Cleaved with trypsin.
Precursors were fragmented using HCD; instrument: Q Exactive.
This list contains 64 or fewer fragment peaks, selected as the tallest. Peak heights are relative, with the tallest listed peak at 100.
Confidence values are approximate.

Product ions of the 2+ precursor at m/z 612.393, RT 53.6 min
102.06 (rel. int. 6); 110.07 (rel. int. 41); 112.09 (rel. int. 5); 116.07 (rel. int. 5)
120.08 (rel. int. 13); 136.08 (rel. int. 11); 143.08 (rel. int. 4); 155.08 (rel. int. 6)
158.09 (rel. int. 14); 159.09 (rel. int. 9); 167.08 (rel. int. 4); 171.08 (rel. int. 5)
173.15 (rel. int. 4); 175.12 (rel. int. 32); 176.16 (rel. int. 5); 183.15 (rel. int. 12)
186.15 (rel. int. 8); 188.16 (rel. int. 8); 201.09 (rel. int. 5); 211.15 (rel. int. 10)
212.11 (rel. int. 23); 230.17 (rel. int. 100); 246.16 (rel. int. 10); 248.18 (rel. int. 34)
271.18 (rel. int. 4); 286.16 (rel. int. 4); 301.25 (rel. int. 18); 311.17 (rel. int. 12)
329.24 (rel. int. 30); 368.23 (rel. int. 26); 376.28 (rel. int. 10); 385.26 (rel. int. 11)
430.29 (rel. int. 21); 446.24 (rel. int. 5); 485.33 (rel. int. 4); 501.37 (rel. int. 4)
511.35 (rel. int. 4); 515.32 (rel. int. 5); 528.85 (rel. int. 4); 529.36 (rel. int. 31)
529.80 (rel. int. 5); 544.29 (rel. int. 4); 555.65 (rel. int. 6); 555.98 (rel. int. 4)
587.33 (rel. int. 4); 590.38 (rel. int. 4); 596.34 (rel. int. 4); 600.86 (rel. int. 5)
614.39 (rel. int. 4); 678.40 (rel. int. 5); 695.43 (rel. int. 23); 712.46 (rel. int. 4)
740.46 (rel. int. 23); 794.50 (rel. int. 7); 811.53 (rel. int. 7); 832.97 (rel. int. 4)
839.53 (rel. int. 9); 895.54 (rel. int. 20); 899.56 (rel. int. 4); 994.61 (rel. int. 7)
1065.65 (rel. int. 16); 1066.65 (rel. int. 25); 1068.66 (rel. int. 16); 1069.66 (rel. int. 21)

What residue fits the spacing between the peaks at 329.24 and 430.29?
Measured gap 101.05 versus residue mass 101.05: a match to threonine (T).

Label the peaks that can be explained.
175.12 y1, 385.26 y3, 695.43 y6, 794.50 y7, 895.54 y8, 329.24 b1, 430.29 b2, 529.36 b3, 740.46 b5, 839.53 b6, 158.09 y1-NH3, 271.18 y2-NH3, 368.23 y3-NH3, 678.40 y6-NH3, 511.35 b3-H2O, 301.25 a1, 501.37 a3, 712.46 a5, 811.53 a6, 311.17 int. VPN, 112.09 immonium R-NH3, 230.17 intact tag

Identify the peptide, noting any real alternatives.
[TMT6plex]-VTVPNVPIR
ID confidence: secure, 99%

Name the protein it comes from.
Adiponectin (Adipoq, Q60994, Mus musculus), residues 126 to 134; it is shared, with other genes numbering 1.